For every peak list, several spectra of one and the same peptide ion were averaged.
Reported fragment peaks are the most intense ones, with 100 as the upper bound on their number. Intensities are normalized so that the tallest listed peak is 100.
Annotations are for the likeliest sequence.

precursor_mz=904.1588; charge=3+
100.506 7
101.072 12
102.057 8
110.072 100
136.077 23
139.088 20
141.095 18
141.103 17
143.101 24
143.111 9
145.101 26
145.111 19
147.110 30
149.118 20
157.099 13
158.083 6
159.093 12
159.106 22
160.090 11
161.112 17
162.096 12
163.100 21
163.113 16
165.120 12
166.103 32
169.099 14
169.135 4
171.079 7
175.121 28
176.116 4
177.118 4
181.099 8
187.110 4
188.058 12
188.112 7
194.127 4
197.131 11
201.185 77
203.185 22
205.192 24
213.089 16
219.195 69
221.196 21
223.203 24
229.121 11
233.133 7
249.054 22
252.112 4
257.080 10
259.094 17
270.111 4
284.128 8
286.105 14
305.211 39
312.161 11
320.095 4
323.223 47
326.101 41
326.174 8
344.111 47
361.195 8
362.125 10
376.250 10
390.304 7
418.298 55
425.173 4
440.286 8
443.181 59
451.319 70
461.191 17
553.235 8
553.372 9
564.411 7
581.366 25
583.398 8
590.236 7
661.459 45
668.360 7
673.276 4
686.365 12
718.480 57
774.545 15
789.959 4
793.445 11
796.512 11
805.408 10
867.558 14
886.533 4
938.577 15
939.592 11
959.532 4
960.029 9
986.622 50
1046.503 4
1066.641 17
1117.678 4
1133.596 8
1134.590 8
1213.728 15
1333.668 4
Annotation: y1 (175.121) | y5 (583.398) | y8 (796.512) | y9 (867.558) | y10 (938.577) | y11 (1066.641) | y12 (1213.728) | y19^2 (959.532) | b1 (418.298) | b2 (581.366) | b4 (793.445) | b8 (1133.596) | a1 (390.304) | a2 (553.372) | Imm-Q (101.072) | Imm-H (110.072) | Imm-Y (136.077) | intact tag (305.211) | y10 13C (939.592) | y19^2 13C (960.029) | b8 13C (1134.590)
Candidate peptides:
1) (+304.21)-LYPN(+0.98)GPADINHFQAAGGVPVLVR | 0.99
Elemental formula: C117[13C]7H192N33[15N]O34
Calculated monoisotopic mass: 2709.4545 Da
Share of listed intensity explained: 24%
Protein: Phosphogluconate dehydratase (edd, P0ADF6)
Position in protein: 336-358
Species: Escherichia coli
Stretches of unproven order: P3-N4, G5-D8, I9-H11, G16-V18, P19-V22

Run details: The analysed material came from Escherichia coli. The peptide ions were fragmented by HCD.